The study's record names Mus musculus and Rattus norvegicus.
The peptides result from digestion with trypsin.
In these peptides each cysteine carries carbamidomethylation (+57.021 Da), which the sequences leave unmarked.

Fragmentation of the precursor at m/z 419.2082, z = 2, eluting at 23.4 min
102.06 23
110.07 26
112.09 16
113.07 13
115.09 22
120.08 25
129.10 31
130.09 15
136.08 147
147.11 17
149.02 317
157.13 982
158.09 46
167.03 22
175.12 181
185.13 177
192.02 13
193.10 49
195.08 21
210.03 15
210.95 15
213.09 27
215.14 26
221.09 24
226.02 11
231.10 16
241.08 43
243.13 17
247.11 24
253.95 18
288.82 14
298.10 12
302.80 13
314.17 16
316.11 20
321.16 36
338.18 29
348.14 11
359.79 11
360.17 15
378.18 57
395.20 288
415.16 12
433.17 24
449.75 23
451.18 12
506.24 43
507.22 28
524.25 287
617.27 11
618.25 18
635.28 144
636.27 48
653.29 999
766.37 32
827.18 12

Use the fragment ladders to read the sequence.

The precursor m/z of 419.2082 at charge 2+ translates to a neutral mass of 836.402 Da.

From the C-terminus, the y series, with water plus one proton (19.018) as its origin:
y1 175.12: +156.10 = R
y2 338.18: +163.06 = Y
y3 395.20: +57.02 = G
y4 524.25: +129.05 = E
y5 653.29: +129.04 = E
y6 766.37: +113.08 = L/I
Between the last y ion and the whole peptide (MH+): 71.04 = A

b series, reading in from the N-terminus, initial value a proton (1.007):
b2 185.13: +184.12 = a gap consistent with A + L/I
b3 314.17: +129.04 = E

We match the spectrum to AIEEGYR, calculated mass 836.403 Da. The mass differences alone cannot distinguish L from I.

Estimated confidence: 99%
Fragment annotation:
653.29	y5
157.13	a2
395.20	y3
524.25	y4
175.12	y1
185.13	b2
136.08	Y immonium
635.28	y5-H2O
378.18	y3-NH3
193.10	internal-GY-CO
636.27	y5-NH3
158.09	y1-NH3
506.24	y4-H2O
321.16	y2-NH3
766.37	y6
338.18	y2
507.22	y4-NH3
215.14	internal-IE-CO
221.09	internal-GY
102.06	E immonium
316.11	internal-EEG
243.13	internal-IE
314.17	b3
112.09	R-NH3 immonium
298.10	internal-EEG-H2O